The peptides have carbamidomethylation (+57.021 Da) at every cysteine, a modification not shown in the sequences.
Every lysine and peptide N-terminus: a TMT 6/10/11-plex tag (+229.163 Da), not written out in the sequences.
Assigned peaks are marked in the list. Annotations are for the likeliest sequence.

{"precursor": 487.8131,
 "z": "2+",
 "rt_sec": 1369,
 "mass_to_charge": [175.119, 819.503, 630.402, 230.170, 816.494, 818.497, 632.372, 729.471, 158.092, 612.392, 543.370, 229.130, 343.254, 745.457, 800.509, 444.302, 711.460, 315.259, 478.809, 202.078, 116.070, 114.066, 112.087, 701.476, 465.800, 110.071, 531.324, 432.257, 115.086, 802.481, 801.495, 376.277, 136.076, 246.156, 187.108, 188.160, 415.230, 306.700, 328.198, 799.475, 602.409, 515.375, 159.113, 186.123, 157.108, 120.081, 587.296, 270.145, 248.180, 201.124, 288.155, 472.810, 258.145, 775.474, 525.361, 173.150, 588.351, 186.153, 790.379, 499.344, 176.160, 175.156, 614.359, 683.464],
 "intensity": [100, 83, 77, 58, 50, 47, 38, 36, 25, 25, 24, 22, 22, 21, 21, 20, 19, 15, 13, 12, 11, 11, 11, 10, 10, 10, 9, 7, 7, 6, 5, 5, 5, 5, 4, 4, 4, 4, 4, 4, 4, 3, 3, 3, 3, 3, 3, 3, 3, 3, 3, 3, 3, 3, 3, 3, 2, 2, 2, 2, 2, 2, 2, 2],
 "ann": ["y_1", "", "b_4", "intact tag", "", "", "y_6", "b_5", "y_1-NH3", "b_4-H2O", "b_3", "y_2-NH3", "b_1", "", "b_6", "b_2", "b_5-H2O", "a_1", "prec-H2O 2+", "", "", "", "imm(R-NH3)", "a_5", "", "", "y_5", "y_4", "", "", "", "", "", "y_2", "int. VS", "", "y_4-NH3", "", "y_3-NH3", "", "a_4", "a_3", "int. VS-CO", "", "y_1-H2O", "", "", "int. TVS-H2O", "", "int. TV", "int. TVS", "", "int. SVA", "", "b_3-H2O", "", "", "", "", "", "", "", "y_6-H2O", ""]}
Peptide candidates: {"LTVSVAR": 0.99}
Mods: only the fixed ones; Chemical formula: C40[13C]4H80N11[15N]O12; Monoisotopic mass: 973.6123 Da; Matched intensity: 64%; Bonds covered: 6 of 6; Measured neutral mass: 973.612 Da; Stretches of unproven order: none

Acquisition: Taxonomy: Chryseobacterium sp. P567. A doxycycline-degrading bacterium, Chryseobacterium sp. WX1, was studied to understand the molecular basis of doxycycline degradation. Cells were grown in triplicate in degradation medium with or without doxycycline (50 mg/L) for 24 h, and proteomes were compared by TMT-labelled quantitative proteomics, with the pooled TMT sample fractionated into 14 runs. Recorded for this sample: strain: WX1; material: cells; time: 24 h; medium: doxycycline degradation medium. Digestion enzyme: trypsin. The measurements used Orbitrap Exploris 480 as the mass spectrometer and HCD for fragmentation.